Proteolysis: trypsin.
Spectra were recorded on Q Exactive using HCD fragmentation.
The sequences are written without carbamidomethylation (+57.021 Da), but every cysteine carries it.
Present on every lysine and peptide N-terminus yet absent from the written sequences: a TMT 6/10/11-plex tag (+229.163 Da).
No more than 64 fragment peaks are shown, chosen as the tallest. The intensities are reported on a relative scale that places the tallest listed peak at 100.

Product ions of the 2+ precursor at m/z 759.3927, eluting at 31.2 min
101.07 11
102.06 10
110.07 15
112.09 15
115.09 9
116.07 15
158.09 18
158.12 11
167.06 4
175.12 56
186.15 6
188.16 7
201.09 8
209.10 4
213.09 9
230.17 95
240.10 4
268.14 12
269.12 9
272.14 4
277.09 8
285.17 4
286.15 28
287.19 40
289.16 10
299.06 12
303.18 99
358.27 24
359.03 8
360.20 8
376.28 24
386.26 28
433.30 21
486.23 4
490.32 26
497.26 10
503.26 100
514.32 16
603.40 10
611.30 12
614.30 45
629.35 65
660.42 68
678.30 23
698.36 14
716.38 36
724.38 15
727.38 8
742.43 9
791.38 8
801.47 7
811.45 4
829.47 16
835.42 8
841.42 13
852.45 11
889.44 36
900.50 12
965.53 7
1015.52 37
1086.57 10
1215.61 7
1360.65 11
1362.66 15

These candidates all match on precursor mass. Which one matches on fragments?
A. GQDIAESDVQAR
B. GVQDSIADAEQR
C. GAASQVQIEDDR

B. Ion types: b and y; matched: 2 for A, 14 for B and 2 for C.

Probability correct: 0.99
Assignments: 101.07 = imm Q; 102.06 = imm E; 112.09 = imm R-17; 158.09 = y1-17; 175.12 = y1; 201.09 = internal AE; 230.17 = tag ion; 285.17 = y2-18; 286.15 = y2-17; 287.19 = b1; 303.18 = y2; 358.27 = a2; 386.26 = b2; 486.23 = y4-17; 503.26 = y4; 514.32 = b3; 629.35 = b4; 698.36 = b5-18; 716.38 = b5; 801.47 = a6; 811.45 = b6-18; 829.47 = b6; 889.44 = y8; 900.50 = b7; 1015.52 = b8; 1086.57 = b9; 1215.61 = b10
Likely interfering peptide: M[Oxidation]EGDLNEM[Oxidation]EIQLNHANR [z=3] - 289.16 = y2; 360.20 = y3; 497.26 = y4; 611.30 = y5; 678.30 = b4; 724.38 = y6; 791.38 = b5; 852.45 = y7; 965.53 = y8